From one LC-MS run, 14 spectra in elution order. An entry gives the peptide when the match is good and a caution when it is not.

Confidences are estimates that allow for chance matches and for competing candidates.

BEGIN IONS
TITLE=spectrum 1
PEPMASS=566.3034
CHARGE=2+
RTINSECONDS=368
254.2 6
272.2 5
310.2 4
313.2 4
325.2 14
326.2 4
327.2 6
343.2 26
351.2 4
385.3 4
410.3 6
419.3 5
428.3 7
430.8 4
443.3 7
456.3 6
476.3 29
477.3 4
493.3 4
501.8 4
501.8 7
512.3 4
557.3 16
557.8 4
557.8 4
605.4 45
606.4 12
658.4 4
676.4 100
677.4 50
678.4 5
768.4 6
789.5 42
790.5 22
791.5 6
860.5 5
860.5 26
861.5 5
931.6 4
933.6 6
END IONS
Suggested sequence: EAAAIAEGK[Carbamidomethyl]SK (confidence 70%); or another sequence or form (confidence 30%)
Fragment matches:
b3-H2O: 254.2
b3: 272.2
b4-H2O: 325.2
b4: 343.2
y3: 419.3
a5: 428.3
y8^2: 430.8
b5: 456.3
y4: 476.3
y4 M+1: 477.3
y10^2: 501.8
precursor-H2O^2: 557.3
y5: 605.4
y5 M+1: 606.4
y6-H2O: 658.4
y6: 676.4
y6 M+1: 677.4
y7: 789.5
y7 M+1: 790.5
y8: 860.5
y8 M+1: 861.5
y9: 931.6

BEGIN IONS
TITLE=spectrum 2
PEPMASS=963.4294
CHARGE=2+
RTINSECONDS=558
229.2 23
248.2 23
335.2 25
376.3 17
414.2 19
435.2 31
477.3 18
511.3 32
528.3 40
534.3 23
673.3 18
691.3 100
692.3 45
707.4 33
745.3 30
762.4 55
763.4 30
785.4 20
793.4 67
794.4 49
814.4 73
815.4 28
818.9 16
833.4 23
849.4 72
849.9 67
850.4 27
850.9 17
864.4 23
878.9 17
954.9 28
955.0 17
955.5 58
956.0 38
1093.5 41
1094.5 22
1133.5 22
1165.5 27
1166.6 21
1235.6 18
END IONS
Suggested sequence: DIAGGNYAADNASDNTQTK (confidence 99%)
Fragment matches:
b2: 229.2
y2: 248.2
y3: 376.3
b5: 414.2
y4: 477.3
b6-NH3: 511.3
b6: 528.3
b7-H2O: 673.3
b7: 691.3
b7 M+1: 692.3
b8-NH3: 745.3
b8: 762.4
b8 M+1: 763.4
y15^2: 785.4
y7: 793.4
b9: 833.4
y17^2: 849.4
y8: 864.4
y10: 1093.5
y10 M+1: 1094.5
b12: 1133.5
y12: 1235.6

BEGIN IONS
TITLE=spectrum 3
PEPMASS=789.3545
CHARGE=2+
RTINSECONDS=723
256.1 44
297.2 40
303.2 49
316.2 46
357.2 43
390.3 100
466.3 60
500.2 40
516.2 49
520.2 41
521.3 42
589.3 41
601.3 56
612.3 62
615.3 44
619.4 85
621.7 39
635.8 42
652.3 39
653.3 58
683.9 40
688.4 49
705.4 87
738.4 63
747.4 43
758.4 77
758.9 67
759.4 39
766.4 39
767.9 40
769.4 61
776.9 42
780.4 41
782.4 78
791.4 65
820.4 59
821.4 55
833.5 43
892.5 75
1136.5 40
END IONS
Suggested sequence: NSAQDLEN[Deamidated]SPMSVGK (confidence 85%); or another sequence or form (confidence 15%)
Fragment matches:
b3-NH3: 256.1
y3: 303.2
y4: 390.3
b5: 516.2
y5: 521.3
y11^2: 589.3
b6-NH3: 612.3
y12^2: 653.3
y7: 705.4
b7: 758.4
precursor-H2O^2: 780.4
y8: 820.4

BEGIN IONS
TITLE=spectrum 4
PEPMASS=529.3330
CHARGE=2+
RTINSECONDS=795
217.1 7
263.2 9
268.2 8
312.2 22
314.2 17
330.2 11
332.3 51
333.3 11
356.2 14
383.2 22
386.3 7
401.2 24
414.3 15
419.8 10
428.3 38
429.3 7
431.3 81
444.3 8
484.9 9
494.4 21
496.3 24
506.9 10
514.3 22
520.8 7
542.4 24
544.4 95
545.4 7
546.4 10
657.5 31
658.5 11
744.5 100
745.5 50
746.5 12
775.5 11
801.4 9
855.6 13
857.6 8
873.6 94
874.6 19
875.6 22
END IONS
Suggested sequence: ALESILVK[Carbamidomethyl]K (confidence 70%); or another sequence or form (confidence 30%)
Fragment matches:
b3: 314.2
y2: 332.3
b4-H2O: 383.2
b4: 401.2
y3-NH3: 414.3
y3: 431.3
b5-H2O: 496.3
b5: 514.3
y4: 544.4
y4 M+1: 545.4
y5: 657.5
y5 M+1: 658.5
y6: 744.5
y6 M+1: 745.5
y7-H2O: 855.6
y7: 873.6
y7 M+1: 874.6

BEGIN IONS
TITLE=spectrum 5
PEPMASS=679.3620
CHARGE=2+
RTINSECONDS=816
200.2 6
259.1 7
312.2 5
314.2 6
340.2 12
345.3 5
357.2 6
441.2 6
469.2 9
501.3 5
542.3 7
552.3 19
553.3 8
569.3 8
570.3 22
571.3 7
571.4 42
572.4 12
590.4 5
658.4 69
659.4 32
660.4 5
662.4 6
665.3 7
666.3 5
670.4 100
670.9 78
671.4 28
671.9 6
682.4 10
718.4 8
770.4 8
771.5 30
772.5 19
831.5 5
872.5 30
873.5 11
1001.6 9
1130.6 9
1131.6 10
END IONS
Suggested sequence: QVEETLSPEVVK (confidence 99%)
Fragment matches:
a2: 200.2
b3-NH3: 340.2
y3: 345.3
b3: 357.2
b4-NH3: 469.2
y9^2: 501.3
b5-H2O: 569.3
b5-NH3: 570.3
y5: 571.4
y5 M+1: 572.4
y6: 658.4
y6 M+1: 659.4
precursor-H2O^2: 670.4
b6-H2O: 682.4
b7-NH3: 770.4
y7: 771.5
y7 M+1: 772.5
y8: 872.5
y8 M+1: 873.5
y9: 1001.6
y10: 1130.6

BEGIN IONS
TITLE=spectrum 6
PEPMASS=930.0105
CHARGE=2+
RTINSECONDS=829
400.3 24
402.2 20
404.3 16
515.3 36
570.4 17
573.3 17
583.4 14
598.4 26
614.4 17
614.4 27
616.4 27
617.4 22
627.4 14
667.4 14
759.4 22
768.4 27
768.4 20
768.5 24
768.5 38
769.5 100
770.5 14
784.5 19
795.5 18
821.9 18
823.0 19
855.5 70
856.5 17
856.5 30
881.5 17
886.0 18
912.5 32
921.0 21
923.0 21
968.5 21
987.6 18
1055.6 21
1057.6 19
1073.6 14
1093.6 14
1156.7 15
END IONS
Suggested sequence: ITQTATSTTVSGPPVGTLK (confidence 90%)
Fragment matches:
y4-H2O: 400.3
b5: 515.3
b6-H2O: 598.4
y6: 614.4
b6: 616.4
y8: 768.5
y17^2: 823.0
y9: 855.5
y9 M+1: 856.5
precursor-H2O^2: 921.0
b10-NH3: 987.6
y11: 1055.6
b11-H2O: 1073.6
y12: 1156.7

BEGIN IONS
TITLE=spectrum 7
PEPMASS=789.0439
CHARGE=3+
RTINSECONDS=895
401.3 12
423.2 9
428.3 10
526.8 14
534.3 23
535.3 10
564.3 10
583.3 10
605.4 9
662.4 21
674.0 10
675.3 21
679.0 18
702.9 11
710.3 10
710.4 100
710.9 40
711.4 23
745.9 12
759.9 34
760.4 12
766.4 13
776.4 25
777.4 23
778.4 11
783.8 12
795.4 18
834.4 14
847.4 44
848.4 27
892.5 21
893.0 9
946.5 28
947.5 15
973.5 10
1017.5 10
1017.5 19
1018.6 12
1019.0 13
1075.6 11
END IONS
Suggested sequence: AFISYHDEAQK[Carboxymethyl]AVANGANWSK (confidence 60%); or another sequence or form (confidence 40%)
Fragment matches:
b4-H2O: 401.3
y4: 534.3
y4 M+1: 535.3
b5-H2O: 564.3
y5: 605.4
y6: 662.4
y18^3: 679.0
b12^2: 710.4
b13^2: 759.9
y14^2: 766.4
y7: 776.4
b14^2: 795.4
b7: 834.4
y8: 847.4
y8 M+1: 848.4
y16^2: 892.5
y9: 946.5
y9 M+1: 947.5
b18^2: 973.5
y10 or y18^2: 1017.5

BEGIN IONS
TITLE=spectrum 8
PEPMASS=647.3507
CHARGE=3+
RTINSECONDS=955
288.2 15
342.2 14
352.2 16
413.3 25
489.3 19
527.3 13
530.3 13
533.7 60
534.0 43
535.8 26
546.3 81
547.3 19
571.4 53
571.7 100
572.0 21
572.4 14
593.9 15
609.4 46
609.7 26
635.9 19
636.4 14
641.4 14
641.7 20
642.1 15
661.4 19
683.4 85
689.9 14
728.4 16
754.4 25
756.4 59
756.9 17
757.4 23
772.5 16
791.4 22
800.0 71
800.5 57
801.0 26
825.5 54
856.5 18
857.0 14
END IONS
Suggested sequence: DLLSGK[Carbamidomethyl]TVMIAAHGNSLR (confidence 65%); or another sequence or form (confidence 35%)
Fragment matches:
y2: 288.2
b3: 342.2
y8^2: 413.3
y4: 489.3
y15^3: 533.7
y5: 546.3
y5 M+1: 547.3
y16^3: 571.7
b11^2: 593.9
y17^3: 609.4
precursor-H2O^3: 641.7
y6: 683.4
y7: 754.4
y14^2: 756.4
b7: 772.5
y15^2: 800.0
y8: 825.5
y16^2: 856.5

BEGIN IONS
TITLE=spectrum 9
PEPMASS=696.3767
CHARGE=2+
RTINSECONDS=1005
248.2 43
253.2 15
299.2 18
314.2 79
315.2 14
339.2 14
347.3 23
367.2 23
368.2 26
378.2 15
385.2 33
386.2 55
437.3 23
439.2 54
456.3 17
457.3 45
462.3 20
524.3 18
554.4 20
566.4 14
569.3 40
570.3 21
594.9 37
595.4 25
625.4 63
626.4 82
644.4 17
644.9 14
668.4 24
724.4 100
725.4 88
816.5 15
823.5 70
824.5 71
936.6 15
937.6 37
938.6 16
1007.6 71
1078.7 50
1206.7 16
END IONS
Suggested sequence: NAQAALVVYDVTK (confidence 99%)
Fragment matches:
y2: 248.2
b3: 314.2
y3: 347.3
b4-H2O: 367.2
b4-NH3: 368.2
b4: 385.2
b5-NH3: 439.2
b5: 456.3
y4: 462.3
b6: 569.3
y5: 625.4
b7: 668.4
y6: 724.4
y7: 823.5
y8: 936.6
y9: 1007.6
y10: 1078.7
y11: 1206.7

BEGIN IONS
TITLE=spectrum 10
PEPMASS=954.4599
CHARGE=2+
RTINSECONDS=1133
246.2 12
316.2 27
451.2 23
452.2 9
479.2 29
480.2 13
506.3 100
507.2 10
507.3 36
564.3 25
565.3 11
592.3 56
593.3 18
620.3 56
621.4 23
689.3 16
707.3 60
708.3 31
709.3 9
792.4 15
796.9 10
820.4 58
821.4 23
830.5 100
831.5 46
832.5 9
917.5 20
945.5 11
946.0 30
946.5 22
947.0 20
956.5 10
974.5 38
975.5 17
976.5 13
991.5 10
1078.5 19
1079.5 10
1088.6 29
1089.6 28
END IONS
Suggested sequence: AEDYLDINGSPINPYAR (confidence 99%)
Fragment matches:
y2: 246.2
b3: 316.2
a4: 451.2
b4: 479.2
y4: 506.3
y4 M+1: 507.2
a5: 564.3
b5: 592.3
b5 M+1: 593.3
y5: 620.3
y5 M+1: 621.4
b6-H2O: 689.3
b6: 707.3
b6 M+1: 708.3
a7: 792.4
y14^2: 796.9
b7: 820.4
b7 M+1: 821.4
y7: 830.5
y7 M+1: 831.5
y8: 917.5
precursor-H2O^2: 945.5
y9-H2O: 956.5
y9: 974.5
y9 M+1: 975.5
b9: 991.5
b10: 1078.5
b10 M+1: 1079.5
y10: 1088.6

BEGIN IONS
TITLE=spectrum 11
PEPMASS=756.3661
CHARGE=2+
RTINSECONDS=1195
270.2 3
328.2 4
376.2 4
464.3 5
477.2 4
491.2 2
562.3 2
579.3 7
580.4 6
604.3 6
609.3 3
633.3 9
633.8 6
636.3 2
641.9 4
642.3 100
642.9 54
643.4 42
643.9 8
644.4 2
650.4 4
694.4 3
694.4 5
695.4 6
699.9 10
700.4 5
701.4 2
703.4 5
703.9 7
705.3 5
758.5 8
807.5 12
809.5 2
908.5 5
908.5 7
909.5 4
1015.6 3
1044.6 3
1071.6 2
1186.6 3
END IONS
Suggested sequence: LDPDYTLDN[Deamidated]GFLK (confidence 98%)
Fragment matches:
y4: 464.3
y5-NH3: 562.3
y5: 579.3
b5: 604.3
y11-H2O^2: 633.3
y11^2: 642.3
y6: 694.4
y12^2: 699.9
b6: 705.3
y7: 807.5
y8: 908.5
y8 M+1: 909.5
y9: 1071.6
y10: 1186.6

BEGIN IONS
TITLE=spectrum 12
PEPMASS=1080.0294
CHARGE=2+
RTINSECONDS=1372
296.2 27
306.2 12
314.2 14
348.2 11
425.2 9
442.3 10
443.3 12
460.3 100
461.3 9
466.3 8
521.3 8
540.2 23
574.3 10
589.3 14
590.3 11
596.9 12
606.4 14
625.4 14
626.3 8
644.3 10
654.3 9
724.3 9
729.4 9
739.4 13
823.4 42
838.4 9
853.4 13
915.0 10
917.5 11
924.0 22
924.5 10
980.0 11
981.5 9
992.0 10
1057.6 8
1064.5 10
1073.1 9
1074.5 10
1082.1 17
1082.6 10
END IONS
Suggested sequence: ISIFYNDPVSSLSFEPSEK (confidence 90%)
Fragment matches:
b3-H2O: 296.2
b3: 314.2
y4-H2O: 442.3
b4-H2O or y4-NH3: 443.3
y4: 460.3
b4: 461.3
y5: 589.3
b5-H2O: 606.4
y7: 823.4
b7: 853.4
y17^2: 980.0

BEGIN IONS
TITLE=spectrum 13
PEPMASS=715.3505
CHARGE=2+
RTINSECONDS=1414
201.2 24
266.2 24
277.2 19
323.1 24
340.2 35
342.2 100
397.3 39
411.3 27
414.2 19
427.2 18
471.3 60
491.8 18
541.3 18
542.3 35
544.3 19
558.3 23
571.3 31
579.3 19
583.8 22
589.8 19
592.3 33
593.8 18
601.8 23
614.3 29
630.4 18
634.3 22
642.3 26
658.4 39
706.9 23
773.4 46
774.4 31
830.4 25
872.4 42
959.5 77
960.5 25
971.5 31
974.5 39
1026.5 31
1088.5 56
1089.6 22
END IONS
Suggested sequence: DLLESVDNFGHAL (confidence 99%)
Fragment matches:
a2: 201.2
y3: 340.2
b3: 342.2
y4: 397.3
b4: 471.3
b5-NH3: 541.3
y5: 544.3
b5: 558.3
b11^2: 614.3
y6: 658.4
y7: 773.4
y8: 872.4
y9: 959.5
y9 M+1: 960.5
y10: 1088.5
y10 M+1: 1089.6

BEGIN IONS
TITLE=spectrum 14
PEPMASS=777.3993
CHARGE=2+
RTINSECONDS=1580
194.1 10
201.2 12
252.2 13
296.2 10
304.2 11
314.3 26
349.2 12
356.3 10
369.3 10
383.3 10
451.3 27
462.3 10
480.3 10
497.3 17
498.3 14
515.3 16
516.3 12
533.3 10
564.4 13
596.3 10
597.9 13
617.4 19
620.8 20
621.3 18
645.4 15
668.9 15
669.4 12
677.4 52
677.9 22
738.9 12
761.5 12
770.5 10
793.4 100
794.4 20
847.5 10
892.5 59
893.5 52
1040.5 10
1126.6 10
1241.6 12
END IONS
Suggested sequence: SILNSFVNDIFER (confidence 99%)
Fragment matches:
b2: 201.2
b3-H2O: 296.2
y2: 304.2
b3: 314.3
y3: 451.3
b5-H2O: 497.3
b5: 515.3
y4: 564.4
y10^2: 620.8
b6-NH3: 645.4
y11^2: 677.4
b7: 761.5
y6: 793.4
y6 M+1: 794.4
a8: 847.5
y7: 892.5
y9: 1126.6

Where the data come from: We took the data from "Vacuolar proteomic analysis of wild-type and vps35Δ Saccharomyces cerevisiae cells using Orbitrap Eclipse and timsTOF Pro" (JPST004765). The specimen is from Saccharomyces cerevisiae. Vacuoles isolated from stationary-phase yeast cells; label-free LC-MS/MS acquired on Orbitrap Eclipse and timsTOF Pro for cross-validation. Recorded for this sample: strain: BY4741; material: isolated vacuoles; genotype: vps35 deletion; time: stationary phase. Cleavage enzyme: trypsin. Expect fragment mass errors of up to 0.5 m/z.